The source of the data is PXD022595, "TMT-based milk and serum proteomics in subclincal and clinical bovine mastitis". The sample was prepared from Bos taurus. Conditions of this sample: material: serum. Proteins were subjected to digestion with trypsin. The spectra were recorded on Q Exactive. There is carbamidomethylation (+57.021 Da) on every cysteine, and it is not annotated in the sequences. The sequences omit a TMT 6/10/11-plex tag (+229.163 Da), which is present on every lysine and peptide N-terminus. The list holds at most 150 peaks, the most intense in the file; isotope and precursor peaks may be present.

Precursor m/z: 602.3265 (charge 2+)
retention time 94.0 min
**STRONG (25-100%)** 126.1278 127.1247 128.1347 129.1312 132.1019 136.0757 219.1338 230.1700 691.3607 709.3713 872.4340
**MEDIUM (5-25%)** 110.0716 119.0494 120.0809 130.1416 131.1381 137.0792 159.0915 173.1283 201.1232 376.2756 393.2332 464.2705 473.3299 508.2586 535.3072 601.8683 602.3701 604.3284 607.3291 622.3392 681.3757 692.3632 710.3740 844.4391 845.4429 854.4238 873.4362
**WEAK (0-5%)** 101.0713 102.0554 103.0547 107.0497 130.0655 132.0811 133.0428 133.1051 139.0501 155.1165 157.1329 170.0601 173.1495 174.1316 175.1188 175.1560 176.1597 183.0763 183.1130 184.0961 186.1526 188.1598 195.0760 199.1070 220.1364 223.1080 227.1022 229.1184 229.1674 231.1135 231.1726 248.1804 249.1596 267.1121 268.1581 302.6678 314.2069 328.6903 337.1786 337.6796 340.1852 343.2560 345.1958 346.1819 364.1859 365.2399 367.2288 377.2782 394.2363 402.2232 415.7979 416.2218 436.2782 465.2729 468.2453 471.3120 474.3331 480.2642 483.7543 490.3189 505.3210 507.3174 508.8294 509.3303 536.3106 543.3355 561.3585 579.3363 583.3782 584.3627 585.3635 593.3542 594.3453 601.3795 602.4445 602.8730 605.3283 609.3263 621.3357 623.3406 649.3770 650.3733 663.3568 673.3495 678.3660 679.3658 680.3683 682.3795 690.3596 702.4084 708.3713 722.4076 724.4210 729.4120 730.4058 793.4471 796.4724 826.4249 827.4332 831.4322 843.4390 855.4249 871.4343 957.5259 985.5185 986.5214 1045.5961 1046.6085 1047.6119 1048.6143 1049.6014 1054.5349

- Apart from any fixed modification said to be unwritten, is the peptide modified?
  No modifications to list.

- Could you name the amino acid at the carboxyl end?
  Leucine or isoleucine, L/I.

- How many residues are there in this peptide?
  Number of residues: 9.

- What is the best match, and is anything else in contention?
  YAASSYLSL 99%

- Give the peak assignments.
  {"126.1278": "reporter ion", "127.1247": "reporter ion", "128.1347": "reporter ion", "129.1312": "reporter ion", "130.1416": "reporter ion", "131.1381": "reporter ion", "132.1019": "y1", "133.1051": "y1 13C", "136.0757": "immonium Y", "137.0792": "immonium Y 13C", "201.1232": "y2-H2O", "219.1338": "y2", "220.1364": "y2 13C", "230.1700": "tag ion", "231.1726": "tag ion 13C", "314.2069": "y3-H2O", "364.1859": "int. SYL", "365.2399": "a1", "393.2332": "b1", "394.2363": "b1 13C", "436.2782": "a2", "464.2705": "b2", "465.2729": "b2 13C", "507.3174": "a3", "535.3072": "b3", "536.3106": "b3 13C", "594.3453": "a4", "604.3284": "b4-H2O", "605.3283": "b4-H2O 13C", "622.3392": "b4", "623.3406": "b4 13C", "681.3757": "a5", "682.3795": "a5 13C", "691.3607": "b5-H2O", "692.3632": "b5-H2O 13C", "709.3713": "b5", "710.3740": "b5 13C", "844.4391": "a6", "845.4429": "a6 13C", "854.4238": "b6-H2O", "855.4249": "b6-H2O 13C", "872.4340": "b6", "873.4362": "b6 13C", "957.5259": "a7", "985.5185": "b7", "986.5214": "b7 13C", "1054.5349": "b8-H2O"}

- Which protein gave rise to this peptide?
  Ig-like domain-containing protein (A5PK72), residues 196 to 204; number of other genes with the same peptide: 9.